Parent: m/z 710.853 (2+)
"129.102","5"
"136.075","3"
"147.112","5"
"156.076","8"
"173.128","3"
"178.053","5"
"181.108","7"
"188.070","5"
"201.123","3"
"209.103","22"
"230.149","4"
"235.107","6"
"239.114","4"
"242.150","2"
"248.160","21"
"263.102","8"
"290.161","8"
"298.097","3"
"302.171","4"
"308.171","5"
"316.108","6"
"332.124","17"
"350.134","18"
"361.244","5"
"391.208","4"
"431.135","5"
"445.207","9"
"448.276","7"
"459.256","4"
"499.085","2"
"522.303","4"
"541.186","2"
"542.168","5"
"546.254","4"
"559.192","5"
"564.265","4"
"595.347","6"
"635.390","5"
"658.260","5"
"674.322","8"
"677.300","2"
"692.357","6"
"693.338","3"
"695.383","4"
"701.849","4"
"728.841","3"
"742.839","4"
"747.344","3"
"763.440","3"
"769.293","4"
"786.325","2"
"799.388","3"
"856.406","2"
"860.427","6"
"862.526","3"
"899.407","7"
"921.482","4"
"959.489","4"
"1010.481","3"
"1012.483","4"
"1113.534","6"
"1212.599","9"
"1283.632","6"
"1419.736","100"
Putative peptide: HAVTLLQVQDC[Carbamidomethyl]H (confidence 0.99)
Modifications: carbamidomethylation on C11; Formula: C60H97N19O19S; Calculated monoisotopic mass: 1419.6929 Da; Matched intensity: 31%; Cleavages seen: 11 of 11; Source protein: Large ribosomal subunit protein uL3m (Mrpl3, Q99N95); Position in protein: 117-128; Species: Mus musculus; Neutral mass: 1419.691 Da
Fragment annotation: 209.10 -> b(2); 1212.60 -> y(10); 290.16 -> b(3)-H2O; 156.08 -> y(1); 181.11 -> a(2); 899.41 -> y(7); 316.11 -> y(2); 1113.53 -> y(9); 1283.63 -> y(11); 308.17 -> b(3); 542.17 -> y(4)-NH3; 658.26 -> y(5); 635.39 -> b(6); 431.14 -> y(3); 559.19 -> y(4); 391.21 -> b(4)-H2O; 701.85 -> precursor-H2O++; 1012.48 -> y(8); 522.30 -> b(5); 769.29 -> y(6)-NH3; 763.44 -> b(7); 862.53 -> b(8); 298.10 -> y(2)-H2O; 541.19 -> y(4)-H2O; 786.33 -> y(6)

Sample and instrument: In terms of species, the sample is from Mus musculus. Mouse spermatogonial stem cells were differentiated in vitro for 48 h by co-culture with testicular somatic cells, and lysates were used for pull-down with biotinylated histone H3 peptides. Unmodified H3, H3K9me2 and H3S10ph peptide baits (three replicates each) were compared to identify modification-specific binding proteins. The sample: strain: EGFP-SSC cell line; material: spermatogonial stem cell lysate; time: 48 h differentiation co-culture; extract: biotin-streptavidin peptide pull-down, on-bead digest. Enzyme: trypsin. Which instrument? Orbitrap Fusion Lumos. Charge deconvolution was applied to those fragments whose charge was readable.